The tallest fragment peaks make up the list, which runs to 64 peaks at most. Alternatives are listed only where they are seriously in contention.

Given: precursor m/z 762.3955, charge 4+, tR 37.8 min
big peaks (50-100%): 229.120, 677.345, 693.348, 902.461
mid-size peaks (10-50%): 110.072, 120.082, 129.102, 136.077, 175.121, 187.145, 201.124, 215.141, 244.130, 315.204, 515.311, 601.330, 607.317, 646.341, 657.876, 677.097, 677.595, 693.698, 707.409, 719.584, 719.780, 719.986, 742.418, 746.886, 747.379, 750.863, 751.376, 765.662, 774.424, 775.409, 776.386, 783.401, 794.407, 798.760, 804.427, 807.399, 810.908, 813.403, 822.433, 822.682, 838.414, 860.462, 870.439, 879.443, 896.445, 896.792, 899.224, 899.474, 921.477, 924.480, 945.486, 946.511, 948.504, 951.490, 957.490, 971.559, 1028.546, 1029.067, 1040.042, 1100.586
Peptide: DLIPGLGEHMLLHAGPPISWEHMSGPVR [fairly high]
Modifications: none
Precursor error: +6.9 ppm
Neutral mass: 3045.553 Da
What each peak is:
H immonium	110.072
y1	175.121
a2	201.124
b2	229.120
y6	646.341
y25^4+	677.097
y25^4+ M+1	677.345
y25^4+ M+2	677.595
y13^2+	746.886
y20^3+	751.376
y7	783.401
y21^3+	794.407
y15^2+	810.908
y22^3+	813.403
y16-18^2+	870.439
y16^2+	879.443
y25^3+	902.461

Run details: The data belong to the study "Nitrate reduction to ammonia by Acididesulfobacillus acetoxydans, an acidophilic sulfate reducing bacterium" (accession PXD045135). The origin of the sample is Acididesulfobacillus acetoxydans. Conditions of this sample: strain: DSM 29876; material: cells; medium: anoxic basal medium with glycerol and yeast extract; time: mid-exponential phase; treatment: nitrate as electron acceptor (20 mM nitrate). Proteins were digested with trypsin. For these measurements the instrument was Orbitrap Exploris 480 and fragmentation was done by HCD.